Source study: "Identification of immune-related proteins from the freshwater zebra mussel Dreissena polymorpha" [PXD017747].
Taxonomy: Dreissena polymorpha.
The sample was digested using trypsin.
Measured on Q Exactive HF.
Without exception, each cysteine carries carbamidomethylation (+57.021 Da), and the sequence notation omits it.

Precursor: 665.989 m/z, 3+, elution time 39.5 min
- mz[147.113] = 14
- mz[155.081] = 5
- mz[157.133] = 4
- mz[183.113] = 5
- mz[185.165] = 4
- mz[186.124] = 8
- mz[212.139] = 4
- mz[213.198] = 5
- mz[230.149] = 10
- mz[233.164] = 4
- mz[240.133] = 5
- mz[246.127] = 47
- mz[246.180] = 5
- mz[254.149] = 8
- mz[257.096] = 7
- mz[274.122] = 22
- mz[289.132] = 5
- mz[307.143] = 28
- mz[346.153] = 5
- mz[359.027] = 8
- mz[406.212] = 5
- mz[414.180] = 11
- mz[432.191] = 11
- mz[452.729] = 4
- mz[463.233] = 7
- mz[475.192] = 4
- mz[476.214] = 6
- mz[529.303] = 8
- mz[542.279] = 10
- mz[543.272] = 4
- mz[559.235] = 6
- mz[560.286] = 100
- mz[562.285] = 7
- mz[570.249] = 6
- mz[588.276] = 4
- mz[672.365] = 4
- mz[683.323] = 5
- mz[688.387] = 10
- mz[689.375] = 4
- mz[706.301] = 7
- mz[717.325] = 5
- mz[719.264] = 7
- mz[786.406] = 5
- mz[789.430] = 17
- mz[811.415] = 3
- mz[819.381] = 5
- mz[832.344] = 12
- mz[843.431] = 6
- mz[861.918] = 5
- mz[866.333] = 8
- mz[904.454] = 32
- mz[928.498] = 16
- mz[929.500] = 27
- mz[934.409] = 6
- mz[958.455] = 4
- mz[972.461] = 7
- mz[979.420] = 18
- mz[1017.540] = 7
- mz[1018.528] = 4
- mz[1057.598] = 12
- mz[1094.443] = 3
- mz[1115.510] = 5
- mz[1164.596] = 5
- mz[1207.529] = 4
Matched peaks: 560.286: y5+ | 246.127: a2+ | 904.454: y8+ | 307.143: y2+ | 274.122: b2+ | 979.420: b8+ | 789.430: y7+ | 147.113: y1+ | 832.344: b7+ | 414.180: internal-PGVC | 230.149: internal-TK | 688.387: y6+ | 186.124: internal-GK | 254.149: internal-PGV | 1017.540: y9+ | 463.233: y4+ | 1164.596: y10+ | 289.132: y2-H2O+ | 155.081: internal-PG | 406.212: y3+ | 346.153: internal-CGK | 861.918: y15++ | 717.325: b6+ | 588.276: b5+ | 1207.529: b10+ | 212.139: internal-TK-H2O | 452.729: y8++
Rank 1: LCGKEEDFIDTKPGVCK
Conf.: confident
Close rivals: none in contention
PTMs: only the fixed ones
Molecular formula: C85H138N22O29S2
Calculated monoisotopic mass: 1994.9441 Da
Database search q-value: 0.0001
From protein: Uncharacterized protein (DPMN_145644, A0A9D4J1D9)
Precursor neutral mass: 1994.945 Da
Order not fixed by the main ion series: L1-C2, G3-E5